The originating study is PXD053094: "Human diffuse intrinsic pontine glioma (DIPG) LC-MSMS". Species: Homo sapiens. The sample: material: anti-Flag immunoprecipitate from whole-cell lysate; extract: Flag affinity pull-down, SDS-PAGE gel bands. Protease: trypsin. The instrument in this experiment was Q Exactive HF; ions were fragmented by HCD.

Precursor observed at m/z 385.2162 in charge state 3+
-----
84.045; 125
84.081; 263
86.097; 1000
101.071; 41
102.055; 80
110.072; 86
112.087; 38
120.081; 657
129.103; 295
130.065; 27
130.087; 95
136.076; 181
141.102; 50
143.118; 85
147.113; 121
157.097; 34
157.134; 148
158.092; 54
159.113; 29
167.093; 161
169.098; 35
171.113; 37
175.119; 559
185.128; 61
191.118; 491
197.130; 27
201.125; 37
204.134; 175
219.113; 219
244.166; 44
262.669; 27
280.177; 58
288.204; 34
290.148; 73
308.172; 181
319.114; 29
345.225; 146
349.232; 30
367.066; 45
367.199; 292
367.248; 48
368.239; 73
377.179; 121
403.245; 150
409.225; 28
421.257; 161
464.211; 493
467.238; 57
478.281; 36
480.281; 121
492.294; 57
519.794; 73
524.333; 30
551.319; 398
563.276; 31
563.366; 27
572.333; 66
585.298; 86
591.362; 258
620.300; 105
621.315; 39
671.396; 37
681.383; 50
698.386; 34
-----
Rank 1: (cam)-HLLIGVSSDR
Confidence: more likely than not, 80%
Runners-up: something unlisted (less likely, 20%)
Precursor neutral mass: 1152.627 Da
Assigned peaks: Imm-L/I 86.097 | y1 175.119 | y4 464.211 | int GV-CO 129.103 | y7^2 367.199 | b5 591.362 | b2 308.172 | b3 421.257 | a1 167.093 | b3-H2O 403.245 | y9^2 480.281 | y3 377.179 | y6 620.300 | Imm-H 110.072 | int IG-CO 143.118 | y2 290.148 | a2 280.177 | y1-NH3 158.092 | Imm-R-NH3 112.087 | int IG 171.113 | int GV 157.097 | y5 563.276 | a5 563.366